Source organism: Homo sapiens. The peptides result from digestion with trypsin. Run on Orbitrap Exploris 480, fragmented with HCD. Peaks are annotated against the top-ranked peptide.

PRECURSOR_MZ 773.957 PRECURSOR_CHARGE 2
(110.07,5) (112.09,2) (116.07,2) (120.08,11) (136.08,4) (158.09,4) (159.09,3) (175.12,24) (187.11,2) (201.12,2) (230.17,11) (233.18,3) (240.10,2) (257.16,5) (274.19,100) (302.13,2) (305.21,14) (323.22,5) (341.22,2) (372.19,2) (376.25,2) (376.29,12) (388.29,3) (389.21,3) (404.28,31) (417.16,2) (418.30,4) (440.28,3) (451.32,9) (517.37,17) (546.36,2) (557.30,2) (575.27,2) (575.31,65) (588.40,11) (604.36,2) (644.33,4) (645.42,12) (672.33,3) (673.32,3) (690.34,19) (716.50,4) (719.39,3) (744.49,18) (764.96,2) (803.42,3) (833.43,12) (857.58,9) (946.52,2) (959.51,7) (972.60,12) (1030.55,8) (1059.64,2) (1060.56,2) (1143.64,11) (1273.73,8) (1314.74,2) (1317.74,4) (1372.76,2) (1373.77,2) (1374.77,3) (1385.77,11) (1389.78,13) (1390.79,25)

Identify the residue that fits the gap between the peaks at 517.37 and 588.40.
The observed gap, 71.03, agrees with the residue mass of alanine (A), 71.04.

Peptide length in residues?
Residue count: 12.

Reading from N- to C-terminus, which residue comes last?
Arginine, R.

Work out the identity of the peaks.
| m/z | ion |
|---|---|
| 175.12 | y1+ |
| 274.19 | y2+ |
| 389.21 | y3+ |
| 575.31 | y5+ |
| 690.34 | y6+ |
| 803.42 | y7+ |
| 959.51 | y9+ |
| 1030.55 | y10+ |
| 1143.64 | y11+ |
| 404.28 | b1+ |
| 517.37 | b2+ |
| 588.40 | b3+ |
| 645.42 | b4+ |
| 744.49 | b5+ |
| 857.58 | b6+ |
| 972.60 | b7+ |
| 1059.64 | b8+ |
| 1273.73 | b10+ |
| 158.09 | y1-NH3+ |
| 257.16 | y2-NH3+ |
| 372.19 | y3-NH3+ |
| 557.30 | y5-H2O+ |
| 672.33 | y6-H2O+ |
| 673.32 | y6-NH3+ |
| 376.29 | a1+ |
| 716.50 | a5+ |
| 764.96 | prec-H2O++ |
| 187.11 | internal-SV |
| 302.13 | internal-DSV |
| 341.22 | internal-LAGV |
| 417.16 | internal-DSVD |
| 112.09 | immonium R-NH3 |
| 305.21 | whole tag |

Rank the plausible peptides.
(+304.21)-VLAGVLDSVDVR
Reliability: 99%

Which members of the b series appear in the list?
b1, b2, b3, b4, b5, b6, b7, b8 and b10.